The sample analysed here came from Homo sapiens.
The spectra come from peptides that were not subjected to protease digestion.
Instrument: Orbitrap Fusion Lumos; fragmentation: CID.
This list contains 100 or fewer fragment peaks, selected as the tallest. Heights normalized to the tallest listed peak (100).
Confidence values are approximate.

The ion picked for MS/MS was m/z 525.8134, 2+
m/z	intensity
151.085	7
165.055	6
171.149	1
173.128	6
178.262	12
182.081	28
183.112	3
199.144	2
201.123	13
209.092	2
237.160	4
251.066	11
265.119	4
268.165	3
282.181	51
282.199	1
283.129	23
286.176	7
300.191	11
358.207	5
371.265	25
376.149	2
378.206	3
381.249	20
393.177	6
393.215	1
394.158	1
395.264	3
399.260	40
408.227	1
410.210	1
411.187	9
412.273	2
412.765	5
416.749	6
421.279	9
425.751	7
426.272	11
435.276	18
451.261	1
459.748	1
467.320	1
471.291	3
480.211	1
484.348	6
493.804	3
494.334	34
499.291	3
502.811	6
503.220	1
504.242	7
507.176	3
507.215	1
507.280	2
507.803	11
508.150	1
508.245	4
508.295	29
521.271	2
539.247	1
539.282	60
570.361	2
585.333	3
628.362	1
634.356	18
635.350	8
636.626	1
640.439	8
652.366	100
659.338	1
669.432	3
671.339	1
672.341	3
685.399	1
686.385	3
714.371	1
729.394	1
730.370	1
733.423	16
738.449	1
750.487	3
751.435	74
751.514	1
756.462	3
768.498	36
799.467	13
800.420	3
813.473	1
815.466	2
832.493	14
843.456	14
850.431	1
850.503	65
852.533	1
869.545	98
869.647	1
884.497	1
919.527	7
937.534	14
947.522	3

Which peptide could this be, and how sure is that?
ISVVLKQTY
Reliability: 0.99

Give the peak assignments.
int. VV-CO (171.149); a(2) (173.128); y(1) (182.081); b(2)-H2O (183.112); int. VV (199.144); b(2) (201.123); y(2)-H2O (265.119); int. SVV-H2O (268.165); b(3)-H2O (282.181); y(2) (283.129); int. SVV (286.176); b(3) (300.191); int. KQT (358.207); a(4) (371.265); b(4)-H2O (381.249); y(3)-H2O (393.177); y(3)-NH3 (394.158); b(4) (399.260); y(3) (411.187); y(7)-H2O^2 (416.749); y(7)^2 (425.751); b(8)-H2O^2 (426.272); b(8)^2 (435.276); int. LKQT (471.291); b(5)-H2O (494.334); y(4)-H2O (521.271); y(4) (539.282); y(5)-H2O (634.356); b(6) (640.439); y(5) (652.366); y(6)-H2O (733.423); b(7)-H2O (750.487); y(6) (751.435); b(7) (768.498); y(7)-H2O (832.493); y(7) (850.503); b(8) (869.545); y(8)-H2O (919.527); y(8) (937.534)

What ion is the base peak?
At m/z 652.366: y(5), corresponding to the last 5 residues (LKQTY), charge 1+.

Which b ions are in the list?
b2, b3, b4, b6, b7 and b8.

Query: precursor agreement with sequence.
The m/z calculates to 525.8133, so the error is +0.1 ppm.